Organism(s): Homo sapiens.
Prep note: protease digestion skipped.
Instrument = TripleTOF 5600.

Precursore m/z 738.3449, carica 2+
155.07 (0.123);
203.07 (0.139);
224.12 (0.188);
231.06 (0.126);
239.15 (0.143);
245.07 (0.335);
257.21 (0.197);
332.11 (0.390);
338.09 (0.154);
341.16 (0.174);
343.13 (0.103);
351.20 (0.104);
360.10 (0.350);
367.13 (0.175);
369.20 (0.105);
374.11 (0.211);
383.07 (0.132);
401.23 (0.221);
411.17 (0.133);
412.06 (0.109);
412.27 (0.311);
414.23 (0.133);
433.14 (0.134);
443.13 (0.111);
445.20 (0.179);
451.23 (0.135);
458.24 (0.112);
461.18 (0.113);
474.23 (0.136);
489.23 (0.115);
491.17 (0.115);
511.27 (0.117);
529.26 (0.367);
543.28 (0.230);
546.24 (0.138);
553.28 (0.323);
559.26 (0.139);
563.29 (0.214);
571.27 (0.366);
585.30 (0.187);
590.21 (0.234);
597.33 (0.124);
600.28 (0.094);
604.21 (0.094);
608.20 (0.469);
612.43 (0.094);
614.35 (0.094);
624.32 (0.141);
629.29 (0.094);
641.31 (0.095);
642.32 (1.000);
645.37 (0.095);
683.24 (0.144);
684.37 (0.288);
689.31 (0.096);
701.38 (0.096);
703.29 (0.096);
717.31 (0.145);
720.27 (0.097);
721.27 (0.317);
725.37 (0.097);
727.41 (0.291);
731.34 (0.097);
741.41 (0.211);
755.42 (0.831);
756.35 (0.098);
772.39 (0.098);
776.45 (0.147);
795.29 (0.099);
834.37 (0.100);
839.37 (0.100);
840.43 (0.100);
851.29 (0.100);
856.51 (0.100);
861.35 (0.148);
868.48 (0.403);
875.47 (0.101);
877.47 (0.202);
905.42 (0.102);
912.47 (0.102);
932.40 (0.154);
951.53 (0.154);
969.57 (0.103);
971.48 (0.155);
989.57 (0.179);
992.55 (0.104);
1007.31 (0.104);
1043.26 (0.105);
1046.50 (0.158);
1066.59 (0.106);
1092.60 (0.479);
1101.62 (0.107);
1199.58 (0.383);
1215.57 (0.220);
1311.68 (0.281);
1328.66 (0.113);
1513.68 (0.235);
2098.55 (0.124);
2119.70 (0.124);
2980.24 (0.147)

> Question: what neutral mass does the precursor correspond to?
The neutral mass is 1474.675 Da, from (m/z − 1.00728) × 2.

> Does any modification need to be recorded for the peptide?
Yes, this peptide has acetylation on the N-terminus.

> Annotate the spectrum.
332.11 int. TDD | 369.20 b7-H2O(2+) | 374.11 y3-H2O | 414.23 int. DKVA | 445.20 int. LTDD | 543.28 a5 | 553.28 b5-H2O | 571.27 b5 | 590.21 y5-H2O | 600.28 b11(2+) | 608.20 y5 | 624.32 y11(2+) | 642.32 b6 | 703.29 y6-H2O | 721.27 y6 | 755.42 b7 | 834.37 y7 | 868.48 b8 | 905.42 y8 | 951.53 b9-H2O | 969.57 b9 | 1199.58 b11 | 1328.66 b12

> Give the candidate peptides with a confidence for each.
[+42.0106]-ADDKVAILTDDEE - very high, 99%

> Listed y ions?
y5, y6, y7, y8 and y11.

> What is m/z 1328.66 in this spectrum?
Peak m/z 1328.66 -> b12: the first 12 residues (ADDKVAILTDDE), charge 1+.

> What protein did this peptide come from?
Major facilitator superfamily domain-containing protein 6 (MFSD6, Q6ZSS7), residues 2 to 14.

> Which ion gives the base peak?
The signal at m/z 642.32 is annotated b6: the first 6 residues (ADDKVA), charge 1+.